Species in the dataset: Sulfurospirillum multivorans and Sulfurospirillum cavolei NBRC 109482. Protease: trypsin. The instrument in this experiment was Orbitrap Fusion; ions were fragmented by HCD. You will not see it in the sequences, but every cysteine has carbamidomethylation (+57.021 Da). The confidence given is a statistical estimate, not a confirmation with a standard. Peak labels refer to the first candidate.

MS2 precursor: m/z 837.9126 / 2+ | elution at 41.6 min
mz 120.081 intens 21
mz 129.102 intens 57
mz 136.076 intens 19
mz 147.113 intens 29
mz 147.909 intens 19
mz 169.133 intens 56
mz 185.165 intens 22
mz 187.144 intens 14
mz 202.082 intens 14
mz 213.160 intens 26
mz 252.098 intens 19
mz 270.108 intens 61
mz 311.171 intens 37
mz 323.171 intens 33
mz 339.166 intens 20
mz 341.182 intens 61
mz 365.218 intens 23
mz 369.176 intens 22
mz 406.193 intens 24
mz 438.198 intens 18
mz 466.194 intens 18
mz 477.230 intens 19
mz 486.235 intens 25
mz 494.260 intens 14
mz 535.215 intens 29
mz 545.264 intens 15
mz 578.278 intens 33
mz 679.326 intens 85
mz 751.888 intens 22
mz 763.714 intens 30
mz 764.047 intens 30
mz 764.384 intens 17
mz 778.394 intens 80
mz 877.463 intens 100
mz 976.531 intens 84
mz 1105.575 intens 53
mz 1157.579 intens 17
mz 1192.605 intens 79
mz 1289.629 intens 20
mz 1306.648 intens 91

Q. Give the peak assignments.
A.
147.11 → y1
406.19 → y4
477.23 → y5
578.28 → y6
679.33 → y7
778.39 → y8
877.46 → y9
976.53 → y10
1105.58 → y11
1192.61 → y12
1306.65 → y13
751.89 → y15++
270.11 → b3
369.18 → b4
129.10 → y1-H2O
1289.63 → y13-NH3
252.10 → b3-H2O
466.19 → b5-NH3
341.18 → a4
202.08 → internal NS
311.17 → internal PVN

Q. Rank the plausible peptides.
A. N(deam)GPVNSEVVVTTASGDK, 0.95

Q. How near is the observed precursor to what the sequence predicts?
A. The error is -0.1 ppm, given a calculated m/z of 837.9127.

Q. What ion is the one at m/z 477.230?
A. The m/z 477.230 peak is y5, meaning the last 5 residues (ASGDK), charge 1+.